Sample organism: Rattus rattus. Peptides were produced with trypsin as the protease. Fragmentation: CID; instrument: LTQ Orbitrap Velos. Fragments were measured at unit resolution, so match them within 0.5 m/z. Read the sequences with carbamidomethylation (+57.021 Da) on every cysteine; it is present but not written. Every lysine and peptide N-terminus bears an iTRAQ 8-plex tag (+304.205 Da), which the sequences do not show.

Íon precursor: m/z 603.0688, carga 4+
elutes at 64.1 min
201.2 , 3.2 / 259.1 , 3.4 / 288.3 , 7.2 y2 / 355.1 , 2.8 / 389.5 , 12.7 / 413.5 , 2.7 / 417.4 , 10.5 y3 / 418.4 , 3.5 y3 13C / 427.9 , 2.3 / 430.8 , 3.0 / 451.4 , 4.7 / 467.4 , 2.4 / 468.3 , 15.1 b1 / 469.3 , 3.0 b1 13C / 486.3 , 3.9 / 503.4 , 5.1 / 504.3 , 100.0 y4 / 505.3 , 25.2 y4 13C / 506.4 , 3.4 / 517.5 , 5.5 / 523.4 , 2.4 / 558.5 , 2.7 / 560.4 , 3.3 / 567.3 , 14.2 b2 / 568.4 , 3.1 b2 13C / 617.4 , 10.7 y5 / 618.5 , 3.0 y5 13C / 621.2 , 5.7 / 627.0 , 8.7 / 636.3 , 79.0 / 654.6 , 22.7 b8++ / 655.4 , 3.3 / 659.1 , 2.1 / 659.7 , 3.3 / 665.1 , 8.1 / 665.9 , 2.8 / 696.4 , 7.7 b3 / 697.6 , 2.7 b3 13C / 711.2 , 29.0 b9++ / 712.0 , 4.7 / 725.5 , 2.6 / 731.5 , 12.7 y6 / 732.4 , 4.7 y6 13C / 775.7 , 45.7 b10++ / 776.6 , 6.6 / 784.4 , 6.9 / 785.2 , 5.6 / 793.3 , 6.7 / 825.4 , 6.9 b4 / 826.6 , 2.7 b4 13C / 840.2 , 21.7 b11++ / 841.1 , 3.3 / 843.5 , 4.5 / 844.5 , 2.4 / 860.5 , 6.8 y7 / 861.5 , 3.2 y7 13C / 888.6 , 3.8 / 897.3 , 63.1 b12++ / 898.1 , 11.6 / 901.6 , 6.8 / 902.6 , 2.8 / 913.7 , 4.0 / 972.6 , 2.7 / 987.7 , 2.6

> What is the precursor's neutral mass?
The m/z less the proton mass (1.00728), all multiplied by 4, is 2408.246 Da.

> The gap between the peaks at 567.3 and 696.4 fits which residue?
They sit 129.1 apart, and that matches glutamate (E) (residue mass 129.0).

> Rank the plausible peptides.
YVEEPRTQLEENISELR (high)